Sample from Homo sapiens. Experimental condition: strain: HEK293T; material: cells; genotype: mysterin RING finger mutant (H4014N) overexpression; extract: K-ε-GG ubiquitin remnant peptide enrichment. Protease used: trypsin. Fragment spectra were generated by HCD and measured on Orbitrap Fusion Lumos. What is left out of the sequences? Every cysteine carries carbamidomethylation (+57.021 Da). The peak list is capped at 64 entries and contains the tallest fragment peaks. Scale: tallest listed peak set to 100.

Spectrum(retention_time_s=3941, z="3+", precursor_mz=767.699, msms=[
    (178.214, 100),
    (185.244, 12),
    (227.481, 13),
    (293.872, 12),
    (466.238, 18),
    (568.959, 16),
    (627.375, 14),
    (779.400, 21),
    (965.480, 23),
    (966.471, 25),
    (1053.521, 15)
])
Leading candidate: ATLHK(gg)YEESYGEALEGFSR - 60%
Observed mass: 2300.075 Da
Fragment matches:
y4	466.238
y7	779.400
y9	965.480